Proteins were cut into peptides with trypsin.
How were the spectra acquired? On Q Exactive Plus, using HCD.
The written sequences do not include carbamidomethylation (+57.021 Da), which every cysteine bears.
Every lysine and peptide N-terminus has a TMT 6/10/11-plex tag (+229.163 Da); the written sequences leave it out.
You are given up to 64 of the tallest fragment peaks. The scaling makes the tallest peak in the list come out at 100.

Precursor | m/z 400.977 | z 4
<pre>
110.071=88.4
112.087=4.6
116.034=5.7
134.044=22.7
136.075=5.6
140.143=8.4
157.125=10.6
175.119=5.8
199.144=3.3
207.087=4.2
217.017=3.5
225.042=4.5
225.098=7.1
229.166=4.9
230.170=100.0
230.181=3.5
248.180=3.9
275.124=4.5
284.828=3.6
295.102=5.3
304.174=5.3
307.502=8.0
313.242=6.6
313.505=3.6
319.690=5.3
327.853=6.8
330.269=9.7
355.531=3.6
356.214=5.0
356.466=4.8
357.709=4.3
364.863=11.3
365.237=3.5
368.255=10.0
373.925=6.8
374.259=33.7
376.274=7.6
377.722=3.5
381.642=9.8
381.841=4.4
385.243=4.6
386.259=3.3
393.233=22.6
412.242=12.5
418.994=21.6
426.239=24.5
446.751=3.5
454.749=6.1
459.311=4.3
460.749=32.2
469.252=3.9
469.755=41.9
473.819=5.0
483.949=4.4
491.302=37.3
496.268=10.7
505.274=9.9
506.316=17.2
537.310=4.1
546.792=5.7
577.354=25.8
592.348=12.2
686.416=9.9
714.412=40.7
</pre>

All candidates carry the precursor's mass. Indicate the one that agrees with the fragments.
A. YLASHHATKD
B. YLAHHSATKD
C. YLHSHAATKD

B = YLAHHSATKD.

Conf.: 99%
What each peak is: 134.044 (y1); 491.302 (y2); 592.348 (y3); 393.233 (b1); 506.316 (b2); 577.354 (b3); 714.412 (b4); 357.709 (b4 2+); 426.239 (b5 2+); 469.755 (b6 2+); 313.505 (b6 3+); 505.274 (b7 2+); 116.034 (y1-H2O); 460.749 (b6-H2O 2+); 496.268 (b7-H2O 2+); 546.792 (b8-H2O 2+); 365.237 (a1); 686.416 (a4); 207.087 (int HS-H2O); 225.098 (int HS); 275.124 (int HH); 459.311 (int TK); 110.071 (Imm-H); 136.075 (Imm-Y); 230.170 (intact tag)